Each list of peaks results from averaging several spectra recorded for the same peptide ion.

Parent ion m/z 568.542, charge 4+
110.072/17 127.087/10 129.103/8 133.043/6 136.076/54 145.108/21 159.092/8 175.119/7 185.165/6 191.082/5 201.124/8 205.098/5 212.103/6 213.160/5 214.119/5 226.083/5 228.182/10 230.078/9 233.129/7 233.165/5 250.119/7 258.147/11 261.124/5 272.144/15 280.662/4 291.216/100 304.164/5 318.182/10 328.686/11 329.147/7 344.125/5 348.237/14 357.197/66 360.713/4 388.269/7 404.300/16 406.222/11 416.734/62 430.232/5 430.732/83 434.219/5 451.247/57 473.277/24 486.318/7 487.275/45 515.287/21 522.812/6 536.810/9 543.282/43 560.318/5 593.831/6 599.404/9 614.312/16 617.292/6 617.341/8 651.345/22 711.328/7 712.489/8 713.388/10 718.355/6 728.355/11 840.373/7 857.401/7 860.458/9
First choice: (+144.10)-GFGHIGFLVNDLENYC(+57.02)K(+144.10) - very strong
Modifications: an iTRAQ 4-plex tag on the N-terminus, carbamidomethylation on C16 and an iTRAQ 4-plex tag on K17 | Calculated mass: 2270.1398 Da | Bonds covered: 14 of 16 | Stretches of unproven order: G1-G3
Assignments: 291.216 y1, 430.732 b7++, 357.197 b6++, 451.247 y2, 136.076 Y immonium, 487.275 b8++, 543.282 b4, 651.345 b11++, 515.287 a4, 145.108 cleaved tag, 110.072 H immonium, 614.312 y3, 272.144 b4++, 728.355 y4, 406.222 b3, 328.686 b5++, 318.182 int(IGF), 713.388 b6, 860.458 b7, 536.810 b9++, 230.078 int(ND), 329.147 int(VND), 857.401 y5, 711.328 y4-NH3, 840.373 y5-NH3, 593.831 b10++, 133.043 C(cam) immonium, 185.165 int(LV-CO), 434.219 y2-NH3, 214.119 int(VN), 213.160 int(LV), 205.098 int(FG)

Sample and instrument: This one is from Plasmodium falciparum. Fragmentation type: HCD.